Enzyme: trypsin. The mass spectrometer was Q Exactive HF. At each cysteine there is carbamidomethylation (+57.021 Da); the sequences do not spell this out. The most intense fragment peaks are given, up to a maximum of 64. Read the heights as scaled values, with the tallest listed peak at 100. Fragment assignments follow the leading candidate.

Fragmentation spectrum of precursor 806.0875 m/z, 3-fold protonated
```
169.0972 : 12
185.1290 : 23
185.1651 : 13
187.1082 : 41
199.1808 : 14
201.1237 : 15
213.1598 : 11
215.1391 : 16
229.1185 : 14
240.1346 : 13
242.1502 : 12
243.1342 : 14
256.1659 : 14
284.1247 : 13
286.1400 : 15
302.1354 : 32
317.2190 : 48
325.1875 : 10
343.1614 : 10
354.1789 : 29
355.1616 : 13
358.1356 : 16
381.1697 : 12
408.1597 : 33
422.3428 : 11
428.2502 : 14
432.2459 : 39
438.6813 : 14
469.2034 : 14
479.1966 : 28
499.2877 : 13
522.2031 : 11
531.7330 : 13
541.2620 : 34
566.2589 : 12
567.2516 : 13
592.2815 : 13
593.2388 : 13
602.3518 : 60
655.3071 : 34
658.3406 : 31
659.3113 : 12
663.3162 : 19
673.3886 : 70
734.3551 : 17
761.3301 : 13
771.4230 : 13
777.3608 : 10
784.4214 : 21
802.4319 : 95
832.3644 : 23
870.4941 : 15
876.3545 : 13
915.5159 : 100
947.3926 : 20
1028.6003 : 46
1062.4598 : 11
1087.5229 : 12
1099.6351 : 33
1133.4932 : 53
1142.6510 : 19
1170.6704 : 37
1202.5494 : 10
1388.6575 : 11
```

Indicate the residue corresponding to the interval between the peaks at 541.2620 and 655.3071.
Delta = 114.0451; match: asparagine (N) (residue mass 114.0429).

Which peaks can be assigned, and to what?
317.2190: y3+, 432.2459: y4+, 602.3518: y6+, 673.3886: y7+, 802.4319: y8+, 915.5159: y9+, 1028.6003: y10+, 1099.6351: y11+, 1170.6704: y12+, 187.1082: b2+, 302.1354: b3+, 541.2620: b6+, 655.3071: b7+, 1062.4598: b10+, 1133.4932: b11+, 1388.6575: b14+, 784.4214: y8-H2O+, 169.0972: b2-H2O+, 284.1247: b3-H2O+, 734.3551: b8-H2O+, 185.1290: internal AL, 201.1237: internal LD-CO, 215.1391: internal LE-CO, 229.1185: internal LD, 240.1346: internal PAA, 242.1502: internal AGL, 243.1342: internal LE, 256.1659: internal ALA, 286.1400: internal GLD, 343.1614: internal GLDG, 354.1789: internal PAAN, 355.1616: internal DPAA, 408.1597: internal PYM[Oxidation], 479.1966: internal PYM[Oxidation]A, 522.2031: internal NPYM[Oxidation], 592.2815: internal PYM[Oxidation]AL, 663.3162: internal PYM[Oxidation]ALA

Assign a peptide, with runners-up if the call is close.
SVDPAANPYM[Oxidation]ALAAILEAGLDGIK [very high]

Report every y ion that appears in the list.
y3, y4, y6, y7, y8, y9, y10, y11 and y12.

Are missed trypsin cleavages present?
No missed sites.

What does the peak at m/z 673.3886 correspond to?
The identity of the m/z 673.3886 peak is y7+: the last 7 residues (AGLDGIK), charge 1+.